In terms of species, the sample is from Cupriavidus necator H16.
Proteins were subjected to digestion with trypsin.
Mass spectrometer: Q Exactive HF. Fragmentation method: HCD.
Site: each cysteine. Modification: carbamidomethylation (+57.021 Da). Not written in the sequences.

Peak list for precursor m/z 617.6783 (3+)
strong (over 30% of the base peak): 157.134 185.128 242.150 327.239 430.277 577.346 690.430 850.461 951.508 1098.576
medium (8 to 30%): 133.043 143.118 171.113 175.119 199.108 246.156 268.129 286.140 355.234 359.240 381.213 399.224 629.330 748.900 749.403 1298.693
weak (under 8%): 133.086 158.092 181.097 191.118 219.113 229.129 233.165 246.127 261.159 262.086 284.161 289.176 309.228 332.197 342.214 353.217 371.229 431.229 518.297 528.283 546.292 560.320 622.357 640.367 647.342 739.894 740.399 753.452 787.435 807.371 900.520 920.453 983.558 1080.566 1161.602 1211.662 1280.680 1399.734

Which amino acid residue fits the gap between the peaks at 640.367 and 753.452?
They sit 113.085 apart, and that matches leucine or isoleucine (L/I) (residue mass 113.084).

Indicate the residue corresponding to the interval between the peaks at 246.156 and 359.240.
Subtraction gives 113.084, which matches the residue mass of leucine or isoleucine (L/I) (113.084).

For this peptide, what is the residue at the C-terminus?
Arginine (R).

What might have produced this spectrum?
* ALGIPTSLFTCIFALAR [0.99]

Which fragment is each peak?
175.119 = y1, 246.156 = y2, 359.240 = y3, 430.277 = y4, 577.346 = y5, 289.176 = y5++, 690.430 = y6, 850.461 = y7, 951.508 = y8, 1098.576 = y9, 1211.662 = y10, 1298.693 = y11, 1399.734 = y12, 748.900 = y13++, 185.128 = b2, 242.150 = b3, 355.234 = b4, 640.367 = b7, 753.452 = b8, 900.520 = b9, 1161.602 = b11, 158.092 = y1-NH3, 229.129 = y2-NH3, 342.214 = y3-NH3, 560.320 = y5-NH3, 1080.566 = y9-H2O, 1280.680 = y11-H2O, 739.894 = y13-H2O++, 622.357 = b7-H2O, 983.558 = b10-H2O, 157.134 = a2, 327.239 = a4, 143.118 = int LG-CO, 171.113 = int LG, 181.097 = int PT-H2O, 191.118 = int FA-CO, 199.108 = int PT, 219.113 = int FA, 233.165 = int LF-CO, 261.159 = int LF, 262.086 = int TC, 268.129 = int PTS-H2O, 286.140 = int PTS, 332.197 = int IFA, 399.224 = int IPTS, 546.292 = int PTSLF, 647.342 = int PTSLFT, 133.043 = imm(C(cam)), 740.399 = y13-H2O++ isotope, 749.403 = y13++ isotope

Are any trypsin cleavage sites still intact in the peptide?
None were missed.